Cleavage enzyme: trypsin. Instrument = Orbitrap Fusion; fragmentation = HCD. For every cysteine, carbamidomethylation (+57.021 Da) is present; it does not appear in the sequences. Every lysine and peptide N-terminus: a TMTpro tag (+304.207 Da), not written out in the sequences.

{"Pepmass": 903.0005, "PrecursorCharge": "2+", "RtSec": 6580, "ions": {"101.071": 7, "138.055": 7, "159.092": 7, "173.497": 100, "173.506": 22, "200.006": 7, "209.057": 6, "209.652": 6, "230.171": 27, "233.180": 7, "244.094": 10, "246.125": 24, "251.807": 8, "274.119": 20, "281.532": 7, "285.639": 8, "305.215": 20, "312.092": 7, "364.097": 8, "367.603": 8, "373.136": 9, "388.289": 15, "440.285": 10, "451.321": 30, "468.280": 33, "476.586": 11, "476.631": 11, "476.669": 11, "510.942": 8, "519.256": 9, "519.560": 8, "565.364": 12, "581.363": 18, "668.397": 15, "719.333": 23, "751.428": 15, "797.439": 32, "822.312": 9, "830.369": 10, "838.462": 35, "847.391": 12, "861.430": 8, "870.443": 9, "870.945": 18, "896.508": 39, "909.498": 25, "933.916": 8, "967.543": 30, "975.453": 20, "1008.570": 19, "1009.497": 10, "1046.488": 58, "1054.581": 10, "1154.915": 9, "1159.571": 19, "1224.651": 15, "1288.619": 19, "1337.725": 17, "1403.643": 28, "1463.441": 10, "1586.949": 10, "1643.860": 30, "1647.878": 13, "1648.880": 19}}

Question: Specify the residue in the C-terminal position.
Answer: K (lysine).

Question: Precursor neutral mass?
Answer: Multiplying (m/z − 1.00728) by 2 gives a neutral mass of 1803.986 Da.

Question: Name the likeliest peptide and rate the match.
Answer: YLSEVASGENK
Estimated confidence: 0.99

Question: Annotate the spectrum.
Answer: 896.508 (b(5)), 838.462 (y(5)), 468.280 (b(1)), 797.439 (b(4)), 451.321 (y(1)), 967.543 (b(6)), 909.498 (y(6)), 305.215 (tag ion), 1008.570 (y(7)), 581.363 (b(2)), 1337.725 (y(10)), 751.428 (y(4)), 1224.651 (y(9)), 668.397 (b(3)), 565.364 (y(2)), 1054.581 (b(7)), 440.285 (a(1))